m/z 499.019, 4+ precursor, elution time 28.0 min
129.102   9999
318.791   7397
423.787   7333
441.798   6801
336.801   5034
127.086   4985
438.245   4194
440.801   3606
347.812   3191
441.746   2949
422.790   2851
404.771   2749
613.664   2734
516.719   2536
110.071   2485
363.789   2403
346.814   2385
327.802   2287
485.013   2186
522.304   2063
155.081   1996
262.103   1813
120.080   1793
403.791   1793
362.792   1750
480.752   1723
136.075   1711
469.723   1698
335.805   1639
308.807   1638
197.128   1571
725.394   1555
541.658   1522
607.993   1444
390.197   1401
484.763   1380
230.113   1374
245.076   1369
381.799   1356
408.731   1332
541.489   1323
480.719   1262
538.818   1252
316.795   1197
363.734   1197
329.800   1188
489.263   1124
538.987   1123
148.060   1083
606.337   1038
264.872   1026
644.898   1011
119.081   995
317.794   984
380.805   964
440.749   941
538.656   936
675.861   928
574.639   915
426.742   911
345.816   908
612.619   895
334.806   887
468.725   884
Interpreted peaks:
ion	m/z
Imm-F	120.080
a_2	127.086
y_1	148.060
b_2	155.081
y_2-NH3	245.076
y_2	262.103
y_3	390.197
y_16^4	484.763
y_16^4 M+1	485.013
y_4	489.263
y_15^3	613.664
Peptide matches:
1. GPTQEFKKRTTVMVKNE | 0.90
Bonds covered: 6 of 16
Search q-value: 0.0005
Neutral mass: 1992.047 Da
Order not shown by the fragments: T3-M13

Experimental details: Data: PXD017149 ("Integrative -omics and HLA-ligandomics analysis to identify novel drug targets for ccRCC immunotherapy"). The material is from Homo sapiens. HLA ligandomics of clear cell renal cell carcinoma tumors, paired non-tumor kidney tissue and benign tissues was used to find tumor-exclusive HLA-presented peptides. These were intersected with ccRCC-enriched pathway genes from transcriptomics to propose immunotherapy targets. Sample details: material: tumor tissue; clinical group: clear cell renal cell carcinoma; extract: HLA class II peptides (Tü39 and L243 immunoprecipitation). The peptides were measured without protease digestion. Run on LTQ Orbitrap, fragmented with HCD.